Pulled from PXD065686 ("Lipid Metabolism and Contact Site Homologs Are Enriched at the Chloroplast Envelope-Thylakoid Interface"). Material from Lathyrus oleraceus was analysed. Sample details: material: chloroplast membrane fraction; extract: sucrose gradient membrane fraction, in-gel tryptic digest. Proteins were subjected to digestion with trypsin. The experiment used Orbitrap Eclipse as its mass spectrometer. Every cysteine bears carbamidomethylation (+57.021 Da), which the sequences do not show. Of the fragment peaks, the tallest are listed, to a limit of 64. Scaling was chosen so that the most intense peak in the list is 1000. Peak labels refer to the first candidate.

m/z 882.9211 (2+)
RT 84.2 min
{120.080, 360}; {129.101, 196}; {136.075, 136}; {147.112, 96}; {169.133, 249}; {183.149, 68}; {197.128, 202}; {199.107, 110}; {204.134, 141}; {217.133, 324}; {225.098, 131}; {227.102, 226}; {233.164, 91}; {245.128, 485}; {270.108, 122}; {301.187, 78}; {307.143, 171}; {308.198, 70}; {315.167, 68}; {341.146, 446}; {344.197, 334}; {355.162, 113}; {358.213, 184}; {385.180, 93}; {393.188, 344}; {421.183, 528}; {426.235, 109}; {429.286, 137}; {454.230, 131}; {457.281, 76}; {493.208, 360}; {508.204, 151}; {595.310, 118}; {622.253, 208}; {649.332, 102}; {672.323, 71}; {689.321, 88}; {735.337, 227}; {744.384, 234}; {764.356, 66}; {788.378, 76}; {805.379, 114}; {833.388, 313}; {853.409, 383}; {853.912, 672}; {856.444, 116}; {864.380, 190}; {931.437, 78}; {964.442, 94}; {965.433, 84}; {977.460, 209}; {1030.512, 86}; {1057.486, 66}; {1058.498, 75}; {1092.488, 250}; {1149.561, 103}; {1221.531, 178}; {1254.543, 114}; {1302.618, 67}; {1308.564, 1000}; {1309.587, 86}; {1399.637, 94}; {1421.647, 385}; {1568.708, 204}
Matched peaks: 120.080 immonium F, 129.101 y(1)-H2O+, 147.112 y(1)+, 169.133 a(2)+, 197.128 b(2)+, 204.134 y(2)+, 217.133 int(PF-CO), 245.128 int(PF), 315.167 y(3)-H2O+, 344.197 b(3)+, 358.213 int(PFI), 429.286 a(4)+, 457.281 b(4)+, 493.208 y(4)+, 622.253 y(5)+, 735.337 y(6)+, 788.378 b(7)+, 833.388 y(14)++, 864.380 y(7)+, 977.460 y(8)+, 1030.512 b(9)+, 1092.488 y(9)+, 1221.531 y(10)+, 1308.564 y(11)+, 1421.647 y(12)+, 1568.708 y(13)+
ID: VPFISEDLELECEGK
Reliability: 0.99
Chemical formula: C77H121N17O28S
Calculated mass: 1763.8288 Da
Error: -0.6 ppm
Bonds covered: 13 of 14
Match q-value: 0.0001
Observed mass: 1763.828 Da
Residues the ladder does not order: C12-E13